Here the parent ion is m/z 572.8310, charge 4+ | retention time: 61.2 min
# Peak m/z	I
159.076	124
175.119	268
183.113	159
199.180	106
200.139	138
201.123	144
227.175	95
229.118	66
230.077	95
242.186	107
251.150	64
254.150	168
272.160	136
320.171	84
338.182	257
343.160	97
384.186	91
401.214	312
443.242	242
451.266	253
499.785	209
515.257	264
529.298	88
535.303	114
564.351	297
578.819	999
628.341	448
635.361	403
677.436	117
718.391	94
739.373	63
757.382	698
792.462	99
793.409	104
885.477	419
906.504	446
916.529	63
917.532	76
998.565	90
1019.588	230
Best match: LSHLLIDNLISALKELNPER 99%
Elemental formula: C102H174N28O31
Calculated monoisotopic mass: 2287.2900 Da
Backbone bonds with an ion: 17 of 19
Taxon: Aliivibrio salmonicida
Neutral mass: 2287.295 Da
Fragment assignments: 578.819 = y10^2, 757.382 = y6, 628.341 = y5, 906.504 = b8, 885.477 = y7, 635.361 = y11^2, 401.214 = y3, 564.351 = b5, 175.119 = y1, 515.257 = y4, 338.182 = b3, 451.266 = b4, 443.242 = y7^2, 1019.588 = b9, 499.785 = y8^2, 254.150 = int ISA-18, 183.113 = b2-18, 201.123 = b2, 272.160 = int ISA, 159.076 = int SA, 677.436 = b6, 535.303 = y9^2, 242.186 = int LK, 199.180 = int LL-28, 792.462 = b7, 343.160 = int IDN, 227.175 = int LL, 230.077 = int DN, 384.186 = y3-17, 998.565 = y8, 320.171 = b3-18, 229.118 = int ID, 251.150 = int HL, 739.373 = y6-18

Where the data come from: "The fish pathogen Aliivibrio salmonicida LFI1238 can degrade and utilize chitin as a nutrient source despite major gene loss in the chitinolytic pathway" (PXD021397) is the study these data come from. This sample is of Aliivibrio salmonicida LFI1238 origin. Recorded for this sample: strain: LFI1238; medium: minimal medium with 1% beta-chitin as sole carbon source; time: mid-exponential phase. The protease here was trypsin. Setup: Q Exactive, HCD.